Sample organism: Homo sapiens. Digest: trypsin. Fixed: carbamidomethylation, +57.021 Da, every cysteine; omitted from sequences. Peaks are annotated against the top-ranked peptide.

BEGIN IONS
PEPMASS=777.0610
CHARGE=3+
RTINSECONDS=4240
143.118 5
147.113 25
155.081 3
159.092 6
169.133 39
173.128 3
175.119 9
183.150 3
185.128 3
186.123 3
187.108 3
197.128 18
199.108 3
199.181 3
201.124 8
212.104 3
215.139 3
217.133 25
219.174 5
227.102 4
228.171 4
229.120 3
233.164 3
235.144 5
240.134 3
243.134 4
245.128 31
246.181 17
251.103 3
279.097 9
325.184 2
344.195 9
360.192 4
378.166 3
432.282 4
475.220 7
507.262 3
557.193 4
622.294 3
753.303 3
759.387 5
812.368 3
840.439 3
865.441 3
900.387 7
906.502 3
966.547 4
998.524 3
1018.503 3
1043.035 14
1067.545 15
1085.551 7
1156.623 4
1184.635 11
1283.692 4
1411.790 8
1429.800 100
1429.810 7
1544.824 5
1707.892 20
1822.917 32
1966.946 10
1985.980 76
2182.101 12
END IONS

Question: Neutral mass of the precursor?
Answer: The neutral mass is 2328.161 Da, from (m/z − 1.00728) × 3.

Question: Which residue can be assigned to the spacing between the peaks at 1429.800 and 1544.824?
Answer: Here the gap is 115.024, a match for aspartate (D) with its residue mass of 115.027.

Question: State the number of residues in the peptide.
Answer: The peptide has 21 residues.

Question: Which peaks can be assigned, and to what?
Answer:
147.113: y_1
169.133: int(PV-CO)
173.128: y_3++
185.128: int(AL)
187.108: int(SV)
197.128: int(PV)
201.124: int(SL)
217.133: a_2
228.171: y_2-H2O
245.128: b_2
246.181: y_2
251.103: int(YD-CO)
279.097: int(YD)
344.195: b_3
360.192: int(PVY)
378.166: int(VYD)
432.282: y_4
475.220: int(PVYD)
507.262: b_4
753.303: int(PVYDYD)
1043.035: y_19++
1411.790: y_14-H2O
1429.800: y_14
1544.824: y_15
1707.892: y_16
1822.917: y_17
1985.980: y_18
2182.101: y_20

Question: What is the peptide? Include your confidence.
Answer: FPVYDYDPSSLRDALSASVVK - high, 99%